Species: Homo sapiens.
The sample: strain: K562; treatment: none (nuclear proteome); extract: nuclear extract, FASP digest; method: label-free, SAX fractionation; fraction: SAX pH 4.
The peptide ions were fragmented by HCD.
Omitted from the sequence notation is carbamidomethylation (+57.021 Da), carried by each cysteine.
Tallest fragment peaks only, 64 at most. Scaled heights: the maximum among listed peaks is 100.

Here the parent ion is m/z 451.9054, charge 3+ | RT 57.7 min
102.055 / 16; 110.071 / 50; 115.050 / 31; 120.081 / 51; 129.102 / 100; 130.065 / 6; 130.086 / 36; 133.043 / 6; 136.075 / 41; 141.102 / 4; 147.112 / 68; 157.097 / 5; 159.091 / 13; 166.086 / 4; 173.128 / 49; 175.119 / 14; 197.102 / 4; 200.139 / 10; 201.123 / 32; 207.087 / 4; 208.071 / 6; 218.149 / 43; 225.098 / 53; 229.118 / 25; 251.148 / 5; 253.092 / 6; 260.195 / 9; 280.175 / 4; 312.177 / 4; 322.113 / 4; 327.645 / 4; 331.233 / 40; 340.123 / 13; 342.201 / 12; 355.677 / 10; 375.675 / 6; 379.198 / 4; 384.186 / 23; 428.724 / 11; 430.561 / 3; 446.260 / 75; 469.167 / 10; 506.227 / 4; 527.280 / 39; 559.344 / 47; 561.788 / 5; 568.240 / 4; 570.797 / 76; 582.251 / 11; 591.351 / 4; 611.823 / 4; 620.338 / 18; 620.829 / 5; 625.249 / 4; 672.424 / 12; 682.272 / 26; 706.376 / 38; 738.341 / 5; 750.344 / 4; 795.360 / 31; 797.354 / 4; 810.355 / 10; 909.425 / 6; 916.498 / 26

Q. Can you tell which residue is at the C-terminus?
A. That is lysine (K).

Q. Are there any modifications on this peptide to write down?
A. No, none to report.

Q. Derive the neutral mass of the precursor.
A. Multiplying (m/z − 1.00728) by 3 gives a neutral mass of 1352.694 Da.

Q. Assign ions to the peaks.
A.
y(1): 147.112
y(2): 218.149
y(3): 331.233
y(4): 446.260
y(5): 559.344
y(5)(2+): 280.175
y(6): 672.424
y(8): 916.498
y(9)(2+): 527.280
y(10)(2+): 570.797
b(2): 115.050
b(7): 682.272
b(8): 795.360
y(1)-H2O: 129.102
y(1)-NH3: 130.086
y(2)-H2O: 200.139
y(2)-NH3: 201.123
y(10)-H2O(2+): 561.788
y(11)-NH3(2+): 611.823
int GV: 157.097
int SH-CO: 197.102
int SH-H2O: 207.087
int SH: 225.098
int LD: 229.118
int HD: 253.092
int SHD-H2O: 322.113
int SHD: 340.123
int LLD: 342.201
int SHDE: 469.167
imm E: 102.055
imm H: 110.071

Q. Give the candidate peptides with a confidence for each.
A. GGVSHDELLDLAK
Estimated probability: 99%
Alternatives: none close

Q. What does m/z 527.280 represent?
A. m/z 527.280: y(9)(2+), the last 9 residues (HDELLDLAK), charge 2+.